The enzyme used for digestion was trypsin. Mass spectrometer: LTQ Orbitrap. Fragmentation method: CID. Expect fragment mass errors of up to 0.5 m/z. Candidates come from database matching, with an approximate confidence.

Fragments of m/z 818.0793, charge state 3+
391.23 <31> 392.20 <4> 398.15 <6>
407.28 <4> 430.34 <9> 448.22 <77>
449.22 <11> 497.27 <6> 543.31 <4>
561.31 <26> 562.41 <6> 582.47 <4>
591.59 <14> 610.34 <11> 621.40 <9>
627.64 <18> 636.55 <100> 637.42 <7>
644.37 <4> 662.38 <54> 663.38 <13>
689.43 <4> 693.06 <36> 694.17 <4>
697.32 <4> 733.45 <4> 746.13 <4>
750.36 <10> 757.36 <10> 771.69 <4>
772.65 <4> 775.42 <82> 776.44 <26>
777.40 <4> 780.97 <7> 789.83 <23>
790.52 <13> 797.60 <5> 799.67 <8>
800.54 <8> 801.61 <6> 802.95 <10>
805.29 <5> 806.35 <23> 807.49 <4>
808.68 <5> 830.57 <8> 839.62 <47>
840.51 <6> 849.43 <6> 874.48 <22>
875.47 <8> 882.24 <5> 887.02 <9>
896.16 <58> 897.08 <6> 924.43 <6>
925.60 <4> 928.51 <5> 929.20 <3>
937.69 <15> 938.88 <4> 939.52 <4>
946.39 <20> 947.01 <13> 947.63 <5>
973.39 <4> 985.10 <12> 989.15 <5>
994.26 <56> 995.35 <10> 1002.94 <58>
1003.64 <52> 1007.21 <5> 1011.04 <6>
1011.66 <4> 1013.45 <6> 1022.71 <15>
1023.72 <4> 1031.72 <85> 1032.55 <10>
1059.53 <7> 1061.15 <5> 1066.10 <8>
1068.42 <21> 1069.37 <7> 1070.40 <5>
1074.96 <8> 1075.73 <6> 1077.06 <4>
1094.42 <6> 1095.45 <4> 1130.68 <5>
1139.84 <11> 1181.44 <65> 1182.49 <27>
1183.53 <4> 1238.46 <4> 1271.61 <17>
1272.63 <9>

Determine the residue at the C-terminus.
Arginine, symbol R.

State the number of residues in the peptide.
It contains 23 residues.

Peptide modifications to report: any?
Modifications to report: none.

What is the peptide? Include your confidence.
SSSAVEKSYELPDGQVITIGSER [0.99]

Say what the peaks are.
391.23	y3
448.22	y4
561.31	y5
662.38	y6
775.42	y7
874.48	y8
1059.53	y10
1271.61	y12
636.55	y12²⁺
693.06	y13²⁺
1011.04	y18²⁺
689.43	b7
939.52	b9
1068.42	b10
1181.44	b11
591.59	b11²⁺
697.32	b13²⁺
789.83	b15²⁺
839.62	b16²⁺
896.16	b17²⁺
1002.94	b19²⁺
1031.72	b20²⁺
644.37	y6-H2O
887.02	b17-H2O²⁺
1022.71	b20-H2O²⁺
757.36	y14²⁺ or y7-H2O
937.69	b18-H2O²⁺ or y17-H2O²⁺
946.39	b18²⁺ or y17²⁺
1139.84	y21²⁺ or b22²⁺
392.20	y3+i
449.22	y4+i
562.41	y5+i
663.38	y6+i
875.47	y8+i
1069.37	b10+i
1182.49	b11+i
1272.63	y12+i

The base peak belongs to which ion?
m/z 636.55 is labelled y12²⁺, which refers to the last 12 residues (PDGQVITIGSER), charge 2+.

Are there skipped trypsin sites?
Missed sites: 1, after K7.

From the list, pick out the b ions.
b7, b9, b10, b11, b13, b15, b16, b17, b19 and b20.

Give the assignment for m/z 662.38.
m/z 662.38 is assigned as y6, that is, the last 6 residues (TIGSER), charge 1+.